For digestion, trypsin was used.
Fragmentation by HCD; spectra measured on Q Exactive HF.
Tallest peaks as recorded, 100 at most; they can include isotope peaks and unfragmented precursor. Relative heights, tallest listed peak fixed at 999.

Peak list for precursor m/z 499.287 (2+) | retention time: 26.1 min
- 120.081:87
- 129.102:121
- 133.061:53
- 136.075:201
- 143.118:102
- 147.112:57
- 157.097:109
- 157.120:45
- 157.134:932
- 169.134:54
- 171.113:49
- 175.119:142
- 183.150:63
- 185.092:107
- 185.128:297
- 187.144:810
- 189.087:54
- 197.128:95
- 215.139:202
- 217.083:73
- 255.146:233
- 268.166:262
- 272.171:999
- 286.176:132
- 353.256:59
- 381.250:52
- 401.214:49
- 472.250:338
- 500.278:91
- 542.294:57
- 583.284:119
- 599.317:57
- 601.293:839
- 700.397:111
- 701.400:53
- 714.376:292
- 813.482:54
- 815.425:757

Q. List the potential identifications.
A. SPIVTVEPR 0.99

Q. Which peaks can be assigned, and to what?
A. a2 (157.097) | y1 (175.119) | b2 (185.092) | y2-NH3 (255.146) | y2 (272.171) | y3 (401.214) | y6 (700.397) | y6 isotope (701.400) | y7 (813.482)

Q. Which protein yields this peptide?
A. Ankyrin-1 (Ank1, Q02357), residues 1125 to 1133 (shared; other genes: 1).